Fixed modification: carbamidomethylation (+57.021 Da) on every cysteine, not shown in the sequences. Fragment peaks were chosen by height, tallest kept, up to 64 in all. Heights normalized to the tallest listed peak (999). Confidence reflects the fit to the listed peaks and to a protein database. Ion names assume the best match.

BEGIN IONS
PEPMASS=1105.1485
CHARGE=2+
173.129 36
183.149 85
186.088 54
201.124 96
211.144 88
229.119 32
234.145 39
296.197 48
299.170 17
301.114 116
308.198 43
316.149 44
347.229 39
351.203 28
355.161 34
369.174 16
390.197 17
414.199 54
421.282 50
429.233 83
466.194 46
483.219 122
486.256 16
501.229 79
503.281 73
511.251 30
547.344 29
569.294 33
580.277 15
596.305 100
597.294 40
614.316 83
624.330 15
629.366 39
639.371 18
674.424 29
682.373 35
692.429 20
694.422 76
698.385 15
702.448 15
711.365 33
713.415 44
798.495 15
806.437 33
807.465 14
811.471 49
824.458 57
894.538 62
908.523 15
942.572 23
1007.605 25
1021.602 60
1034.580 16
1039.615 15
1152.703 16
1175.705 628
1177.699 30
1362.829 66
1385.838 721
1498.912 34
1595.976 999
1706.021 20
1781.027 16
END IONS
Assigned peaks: 234.145 y(2) +SK, 347.229 y(3) +I, 547.344 y(5) +SI, 694.422 y(6) +F, 894.538 y(8) +SI, 1007.605 y(9) +L, 1175.705 y(11) +PA, 1385.838 y(13) +PI, 1498.912 y(14) +L, 1595.976 y(15) +P, 798.495 y(15)++, 1781.027 y(17) +GQ, 201.124 b(2) +LS, 429.233 b(4) +LD, 486.256 b(5) +G, 614.316 b(6) +Q, 711.365 b(7) +P, 824.458 b(8) +L, 1034.580 b(10) +PI, 1706.021 y(16)-H2O, 1039.615 y(20)-H2O++, 296.197 b(3)-H2O, 596.305 b(6)-H2O, 597.294 b(6)-NH3, 806.437 b(8)-H2O, 173.129 a(2), 183.149 int. PL-CO, 186.088 int. GQ, 211.144 int. PL, 229.119 int. LD, 301.114 int. DGQ, 308.198 int. PLP, 316.149 int. SLD, 414.199 int. LDGQ, 421.282 int. PLPI, 629.366 int. PALSIF
Match: LSLDGQPLPIPALSIFSIISK
Confidence in the match: 0.99
Next best: none
Modified residues: none | Molecular formula: C104H173N23O29 | Mass error: +2.5 ppm | Share of listed intensity explained: 80% | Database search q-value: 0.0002 | From protein: Glycogen debranching enzyme (SMACR_01428, A0A8S8ZXT7) | Position in protein: 140-160 | Taxon: Sordaria macrospora | Neutral mass: 2208.282 Da | Order not fixed by the main ion series: L1-S2, L3-D4, P9-I10, P11-A12, S14-I15, S17-I18, S20-K21

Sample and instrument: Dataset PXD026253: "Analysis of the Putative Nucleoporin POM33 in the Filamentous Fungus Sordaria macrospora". Biological source: Sordaria macrospora. The sample: material: mycelium; medium: biomalt maize medium (BMM), liquid; time: 3 days growth; extract: anti-TagRFP-T pulldown, in-gel tryptic digest. The digestion used trypsin. The measurements were made on Q Exactive HF. The software merged each recognised isotope cluster into one peak at charge 1.